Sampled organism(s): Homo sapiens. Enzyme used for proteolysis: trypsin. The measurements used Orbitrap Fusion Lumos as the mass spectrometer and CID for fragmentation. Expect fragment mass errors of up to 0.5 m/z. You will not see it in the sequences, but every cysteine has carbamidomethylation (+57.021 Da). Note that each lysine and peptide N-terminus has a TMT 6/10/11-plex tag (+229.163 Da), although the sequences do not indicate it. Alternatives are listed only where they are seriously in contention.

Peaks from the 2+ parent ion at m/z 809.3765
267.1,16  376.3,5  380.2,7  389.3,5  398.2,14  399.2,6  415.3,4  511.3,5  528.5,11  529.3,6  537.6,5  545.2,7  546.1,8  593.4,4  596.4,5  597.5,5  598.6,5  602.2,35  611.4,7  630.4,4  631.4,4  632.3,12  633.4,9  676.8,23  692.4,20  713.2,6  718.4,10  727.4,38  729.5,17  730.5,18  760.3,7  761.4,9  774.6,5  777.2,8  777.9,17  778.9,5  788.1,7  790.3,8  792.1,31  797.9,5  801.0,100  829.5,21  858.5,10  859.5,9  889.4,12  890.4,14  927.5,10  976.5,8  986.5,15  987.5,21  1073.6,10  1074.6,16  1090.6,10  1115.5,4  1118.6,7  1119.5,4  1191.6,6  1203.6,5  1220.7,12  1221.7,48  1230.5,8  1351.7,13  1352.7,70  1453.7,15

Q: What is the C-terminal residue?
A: Residue: methionine (M).

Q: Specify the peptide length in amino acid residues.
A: 12 residues in total.

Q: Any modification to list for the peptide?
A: Yes; oxidation on M12.

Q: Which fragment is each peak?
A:
| m/z | ion |
|---|---|
| 267.1 | y2 |
| 380.2 | y3-H2O |
| 398.2 | y3 |
| 415.3 | b2 |
| 545.2 | y4 |
| 630.4 | b4 |
| 632.3 | y5 |
| 729.5 | b5 |
| 760.3 | y6 |
| 858.5 | b6 |
| 889.4 | y7 |
| 986.5 | b7 |
| 1073.6 | b8 |
| 1220.7 | b9 |
| 1351.7 | b10 |

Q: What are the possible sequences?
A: NATNVEQSFMTM(+15.99)
Conf.: 99%